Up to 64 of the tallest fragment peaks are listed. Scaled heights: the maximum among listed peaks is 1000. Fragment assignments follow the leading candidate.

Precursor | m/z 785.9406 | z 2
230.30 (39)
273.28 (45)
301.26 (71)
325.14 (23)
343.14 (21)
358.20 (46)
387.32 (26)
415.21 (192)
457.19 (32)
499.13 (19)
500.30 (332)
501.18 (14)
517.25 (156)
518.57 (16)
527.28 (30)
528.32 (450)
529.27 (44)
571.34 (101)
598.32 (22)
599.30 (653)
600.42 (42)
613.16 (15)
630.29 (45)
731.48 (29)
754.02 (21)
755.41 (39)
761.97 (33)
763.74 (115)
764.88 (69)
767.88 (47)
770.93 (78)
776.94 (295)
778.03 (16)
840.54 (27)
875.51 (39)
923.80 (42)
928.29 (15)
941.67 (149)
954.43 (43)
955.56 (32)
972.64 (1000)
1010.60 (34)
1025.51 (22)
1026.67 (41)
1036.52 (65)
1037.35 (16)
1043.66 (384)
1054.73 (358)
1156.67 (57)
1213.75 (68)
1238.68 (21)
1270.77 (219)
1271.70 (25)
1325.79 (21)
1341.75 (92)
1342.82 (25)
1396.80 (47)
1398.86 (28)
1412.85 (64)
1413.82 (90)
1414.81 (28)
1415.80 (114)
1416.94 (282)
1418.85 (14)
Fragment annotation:
a1	273.28
b1	301.26
b2	358.20
a3	387.32
b3	415.21
y5-NH3 or a4	500.30
y5	517.25
b4	528.32
b4 isotope	529.27
a5	571.34
b5	599.30
b5 isotope	600.42
y6	630.29
y7	731.48
precursor-H2O++	776.94
b8	840.54
y9	875.51
b9	941.67
y10-H2O	954.43
y10	972.64
y11-H2O	1025.51
b10-H2O	1036.52
b10-H2O isotope	1037.35
y11	1043.66
b10	1054.73
y12	1156.67
y13	1213.75
b12	1238.68
y14	1270.77
y14 isotope	1271.70
b13	1325.79
b14	1396.80
Rank 1: (+229.16)-AGGLAPSGTLPSSAR, probability 99%
Modifications: a TMT 6/10/11-plex tag on the N-terminus
Molecular formula: C64[13C]4H116N19[15N]O22
Calculated mass: 1569.8678 Da
Precursor error: -0.7 ppm
Explained intensity: 77%
Cleavages seen: 12 of 14
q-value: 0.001
Source protein: UPF0769 protein C21orf59 (PAPYR_7799, A0ABQ8UFH2)
Precursor neutral mass: 1569.867 Da

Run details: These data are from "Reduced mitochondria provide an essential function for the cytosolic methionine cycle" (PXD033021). Sample origin: Paratrimastix pyriformis. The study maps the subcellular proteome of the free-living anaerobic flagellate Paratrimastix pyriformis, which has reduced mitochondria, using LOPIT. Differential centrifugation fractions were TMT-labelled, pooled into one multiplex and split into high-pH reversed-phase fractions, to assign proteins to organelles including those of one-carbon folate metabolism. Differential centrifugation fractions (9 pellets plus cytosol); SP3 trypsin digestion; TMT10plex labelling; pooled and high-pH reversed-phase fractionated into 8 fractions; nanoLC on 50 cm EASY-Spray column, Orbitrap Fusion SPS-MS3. Sample details: material: cells; tmt channels: differential centrifugation subcellular fractions (LOPIT). Digestion of the proteins employed trypsin. Measured on Orbitrap Fusion (CID). The fragment scans are low resolution (about ±0.5 m/z).